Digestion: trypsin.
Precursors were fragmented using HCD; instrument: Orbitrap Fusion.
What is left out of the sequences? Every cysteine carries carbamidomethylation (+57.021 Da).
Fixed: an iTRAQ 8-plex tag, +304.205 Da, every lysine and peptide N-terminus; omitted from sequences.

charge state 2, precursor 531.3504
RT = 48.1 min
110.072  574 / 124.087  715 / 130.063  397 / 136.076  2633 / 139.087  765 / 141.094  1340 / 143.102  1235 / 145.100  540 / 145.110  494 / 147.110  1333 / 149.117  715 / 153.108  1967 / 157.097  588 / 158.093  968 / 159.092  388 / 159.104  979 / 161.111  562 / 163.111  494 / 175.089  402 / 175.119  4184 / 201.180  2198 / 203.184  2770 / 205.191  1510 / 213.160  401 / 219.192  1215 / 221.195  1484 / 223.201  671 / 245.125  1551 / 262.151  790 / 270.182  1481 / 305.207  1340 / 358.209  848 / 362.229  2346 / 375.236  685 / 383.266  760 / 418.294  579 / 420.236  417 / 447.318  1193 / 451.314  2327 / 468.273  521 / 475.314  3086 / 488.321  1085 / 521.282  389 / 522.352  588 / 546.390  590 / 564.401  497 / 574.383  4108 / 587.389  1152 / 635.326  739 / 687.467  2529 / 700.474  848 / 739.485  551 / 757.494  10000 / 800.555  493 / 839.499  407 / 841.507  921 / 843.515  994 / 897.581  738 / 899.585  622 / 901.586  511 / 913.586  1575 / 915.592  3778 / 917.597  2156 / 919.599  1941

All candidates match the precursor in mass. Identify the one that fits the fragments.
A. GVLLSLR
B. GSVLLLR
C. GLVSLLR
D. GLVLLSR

The answer is D. Count the b and y ions that match: 7 for A, 3 for B, 7 for C and 11 for D.

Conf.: 99%
Assigned peaks: y1-NH3 (158.09); y1 (175.12); y2-NH3 (245.13); y2 (262.15); y3-NH3 (358.21); b1 (362.23); y3 (375.24); a2 (447.32); b2 (475.31); y4 (488.32); parent-H2O 2+ (522.35); a3 (546.39); b3 (574.38); y5 (587.39); b4 (687.47); y6 (700.47); b5 (800.56)